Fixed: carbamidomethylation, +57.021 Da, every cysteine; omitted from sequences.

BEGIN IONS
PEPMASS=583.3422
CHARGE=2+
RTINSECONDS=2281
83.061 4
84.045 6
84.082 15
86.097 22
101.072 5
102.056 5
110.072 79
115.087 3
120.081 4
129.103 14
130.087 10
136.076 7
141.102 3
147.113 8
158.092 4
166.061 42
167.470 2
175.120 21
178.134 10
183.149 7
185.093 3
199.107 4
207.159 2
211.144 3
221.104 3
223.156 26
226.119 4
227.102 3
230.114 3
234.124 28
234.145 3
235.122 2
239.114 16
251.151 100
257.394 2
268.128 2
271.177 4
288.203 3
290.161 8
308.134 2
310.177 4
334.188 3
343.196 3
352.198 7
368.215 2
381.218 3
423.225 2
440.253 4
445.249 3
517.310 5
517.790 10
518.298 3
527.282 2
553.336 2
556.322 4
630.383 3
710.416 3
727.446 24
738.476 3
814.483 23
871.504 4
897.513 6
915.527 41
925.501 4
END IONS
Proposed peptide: LHTSPLTQIR - 0.99
Mods: none | Monoisotopic mass: 1164.6615 Da | Mass error: +7.1 ppm | Matched intensity: 66% | Cleavages seen: 6 of 9 | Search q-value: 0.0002 | Organism: Homo sapiens | Observed mass: 1164.670 Da
Peak assignments: {"251.151": "b2", "110.072": "imm. H", "915.527": "y8", "223.156": "a2", "727.446": "y6", "814.483": "y7", "86.097": "imm. L/I", "175.120": "y1", "239.114": "internal-HT", "517.790": "y9-H2O²⁺", "352.198": "b3", "183.149": "internal-PL-CO", "897.513": "y8-H2O", "84.045": "imm. Q-NH3", "101.072": "imm. Q", "517.310": "y4", "271.177": "y2-NH3", "158.092": "y1-NH3", "440.253": "internal-PLTQ", "185.093": "internal-SP", "334.188": "b3-H2O", "288.203": "y2", "710.416": "y6-NH3", "211.144": "internal-PL", "230.114": "internal-TQ", "221.104": "internal-HT-H2O", "343.196": "internal-LTQ", "553.336": "internal-PLTQI"}

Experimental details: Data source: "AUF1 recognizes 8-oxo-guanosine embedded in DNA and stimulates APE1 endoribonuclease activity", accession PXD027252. The sample was sourced from Homo sapiens. Conditions of this sample: treatment: bait: dsDNA with 8-oxo-riboG. Digestion enzyme: trypsin. The mass spectrometer used was Q Exactive, with HCD as the fragmentation method.